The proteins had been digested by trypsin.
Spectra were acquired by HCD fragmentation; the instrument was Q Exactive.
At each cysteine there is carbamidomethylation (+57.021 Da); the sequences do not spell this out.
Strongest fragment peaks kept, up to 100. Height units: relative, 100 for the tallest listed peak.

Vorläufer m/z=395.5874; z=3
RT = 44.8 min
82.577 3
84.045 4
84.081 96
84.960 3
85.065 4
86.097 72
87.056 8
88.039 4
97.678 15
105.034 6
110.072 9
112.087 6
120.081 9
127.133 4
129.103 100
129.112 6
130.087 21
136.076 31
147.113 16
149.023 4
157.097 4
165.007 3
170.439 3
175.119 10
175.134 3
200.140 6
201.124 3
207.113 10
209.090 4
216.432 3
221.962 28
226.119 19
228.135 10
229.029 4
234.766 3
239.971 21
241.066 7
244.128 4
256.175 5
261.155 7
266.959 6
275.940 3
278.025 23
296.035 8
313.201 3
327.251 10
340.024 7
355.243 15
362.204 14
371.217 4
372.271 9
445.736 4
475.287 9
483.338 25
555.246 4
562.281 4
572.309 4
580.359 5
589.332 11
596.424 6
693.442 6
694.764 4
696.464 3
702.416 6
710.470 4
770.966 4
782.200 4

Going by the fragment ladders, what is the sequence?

For the precursor at m/z 395.5874 in charge state 3+, the neutral mass is 1183.740 Da.

The y-ion series, read from the C-terminus, with a start of 19.018 (water plus a proton):
y1 147.113: +128.095 = K
y2 261.155: +114.042 = N
y3 362.204: +101.049 = T
y4 475.287: +113.083 = L/I
y5 589.332: +114.045 = N
y6 702.416: +113.084 = L/I
Subtract the last y ion from the whole peptide (MH+): 482.33 = a gap, not read here

b ladder as read from the N-terminus, with a proton (1.007) as the base:
b2 256.175: +255.168 = a gap that fits R + V (order open)
b3 355.243: +99.068 = V
b4 483.338: +128.095 = K
b5 596.424: +113.086 = L/I
b6 710.470: +114.046 = N

That gives [gap 255.168]VKLNLTNK; these steps do not settle the rest. Read L as L or I.

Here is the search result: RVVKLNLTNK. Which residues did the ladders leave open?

RV accounts for the 255.168 gap (calc. 255.170).
Peptide mass: 1183.740 Da (calculated).

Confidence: 0.99
Ions assigned:
y1-H2O 129.103
immonium K-NH3 84.081
immonium L/I 86.097
b4 483.338
y1-NH3 130.087
y1 147.113
b3 355.243
y3 362.204
y5 589.332
a3 327.251
y4 475.287
immonium N 87.056
y2 261.155
immonium R-NH3 112.087
b6-NH3 693.442
a1 129.112
y6 702.416
b5 596.424
b2 256.175
b6 710.470
y2-NH3 244.128
y5-NH3 572.309